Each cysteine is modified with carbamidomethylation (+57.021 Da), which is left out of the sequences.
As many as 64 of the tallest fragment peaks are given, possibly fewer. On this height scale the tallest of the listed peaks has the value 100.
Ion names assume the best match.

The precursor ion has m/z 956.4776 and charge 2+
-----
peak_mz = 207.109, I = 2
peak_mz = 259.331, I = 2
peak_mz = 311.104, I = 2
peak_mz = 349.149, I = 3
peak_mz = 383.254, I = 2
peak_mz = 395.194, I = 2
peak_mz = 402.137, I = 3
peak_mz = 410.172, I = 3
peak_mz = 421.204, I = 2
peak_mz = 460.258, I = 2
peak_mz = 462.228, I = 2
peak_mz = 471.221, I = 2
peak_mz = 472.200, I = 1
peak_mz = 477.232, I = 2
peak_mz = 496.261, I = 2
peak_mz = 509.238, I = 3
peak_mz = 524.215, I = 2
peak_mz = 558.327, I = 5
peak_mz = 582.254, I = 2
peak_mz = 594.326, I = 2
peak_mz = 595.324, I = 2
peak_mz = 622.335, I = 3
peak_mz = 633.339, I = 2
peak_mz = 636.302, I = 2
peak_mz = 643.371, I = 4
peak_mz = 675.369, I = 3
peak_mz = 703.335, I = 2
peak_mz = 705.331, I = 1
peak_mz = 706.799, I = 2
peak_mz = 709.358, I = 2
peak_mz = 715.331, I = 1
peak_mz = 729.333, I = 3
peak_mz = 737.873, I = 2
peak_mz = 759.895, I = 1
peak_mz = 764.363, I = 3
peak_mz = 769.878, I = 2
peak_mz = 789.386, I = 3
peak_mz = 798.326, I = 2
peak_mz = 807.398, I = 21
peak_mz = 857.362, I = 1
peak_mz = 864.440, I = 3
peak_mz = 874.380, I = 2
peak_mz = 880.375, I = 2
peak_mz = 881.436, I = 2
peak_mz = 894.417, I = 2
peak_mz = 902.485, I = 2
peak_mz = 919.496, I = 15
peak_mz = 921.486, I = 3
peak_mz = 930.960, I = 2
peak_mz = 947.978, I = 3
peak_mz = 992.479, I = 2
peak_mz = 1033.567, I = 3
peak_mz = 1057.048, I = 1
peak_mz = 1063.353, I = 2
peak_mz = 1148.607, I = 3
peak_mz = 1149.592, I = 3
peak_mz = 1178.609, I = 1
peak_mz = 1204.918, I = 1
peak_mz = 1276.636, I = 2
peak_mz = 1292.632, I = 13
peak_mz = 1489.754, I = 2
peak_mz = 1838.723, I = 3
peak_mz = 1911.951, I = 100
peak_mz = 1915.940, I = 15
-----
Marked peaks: 421.204 y3-H2O | 595.324 y4 | 636.302 b6 | 764.363 b7 | 789.386 y6-H2O | 807.398 y6 | 902.485 y7-H2O | 947.978 p-NH3++ | 992.479 b9 | 1033.567 y8 | 1148.607 y9 | 1276.636 y10 | 1489.754 y12 | 1911.951 p
Rank 1: STSFNVQDLLPDREYK (confidence 90%)
Modified residues: none | Elemental formula: C84H130N22O29 | Intensity explained: 50% | Backbone bonds with an ion: 7 of 15 | Protein match: Myosin light chain kinase, smooth muscle (Mylk, Q6PDN3) | Taxon: Mus musculus | Neutral mass: 1910.941 Da | Order not fixed by the main ion series: S1-F4, N5-V6, P11-D12, R13-K16

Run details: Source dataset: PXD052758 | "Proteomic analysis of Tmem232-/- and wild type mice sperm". organism=Mus musculus. Recorded for this sample: material: sperm from caudal epididymis; time: 8 weeks old; multiplexed genotypes: Tmem232 knockout and wild type. Digestion was done with trypsin. The mass spectrometer was timsTOF Pro. Where isotope peaks gave a fragment's charge, it was converted to its singly charged m/z.